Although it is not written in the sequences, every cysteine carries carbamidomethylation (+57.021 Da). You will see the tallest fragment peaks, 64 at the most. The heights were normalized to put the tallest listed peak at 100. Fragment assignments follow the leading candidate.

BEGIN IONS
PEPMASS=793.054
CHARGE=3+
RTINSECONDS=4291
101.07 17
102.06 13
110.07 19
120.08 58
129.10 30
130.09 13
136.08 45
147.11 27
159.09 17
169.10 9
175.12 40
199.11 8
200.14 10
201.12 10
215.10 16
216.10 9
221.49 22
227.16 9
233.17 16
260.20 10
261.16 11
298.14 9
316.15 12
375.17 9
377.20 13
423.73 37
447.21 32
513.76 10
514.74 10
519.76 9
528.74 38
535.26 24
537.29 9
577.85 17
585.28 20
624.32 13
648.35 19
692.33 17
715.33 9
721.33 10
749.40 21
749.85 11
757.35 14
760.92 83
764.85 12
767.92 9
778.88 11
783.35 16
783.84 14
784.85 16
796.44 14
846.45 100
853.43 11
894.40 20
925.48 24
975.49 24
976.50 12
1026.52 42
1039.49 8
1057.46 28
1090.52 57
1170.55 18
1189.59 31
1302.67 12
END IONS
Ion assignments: y1 +R = 175.12, y4 +SWS = 535.26, y5 +L = 648.35, y6 +T = 749.40, y7 +P = 846.45, y7++ = 423.73, y8 +E = 975.49, y9 +D = 1090.52, y10 +V = 1189.59, y11 +L = 1302.67, b2 +QS = 216.10, b8-NH3 = 894.40, b8-H2O++ = 447.21, b9-NH3 = 1057.46, b9-H2O++ = 528.74, b10-NH3 = 1170.55, b10-H2O++ = 585.28, b12-H2O++ = 692.33, b13-NH3++ = 757.35, a1 = 101.07, int PT = 199.11, int SI = 201.12, int VD = 215.10, imm E = 102.06, imm H = 110.07, imm Y = 136.08, imm W = 159.09
Assignment: QSETSIHQYLVDEPTLSWSR at M+1
Confidence: fairly high
Monoisotopic mass: 2375.1394 Da
Intensity explained: 53%
Species: Homo sapiens

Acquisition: The biological material was derived from Homo sapiens. Sample details: material: kidney tissue; method: LC-MS/MS, Q Exactive HF. For digestion, trypsin was used. The data were collected using HCD fragmentation.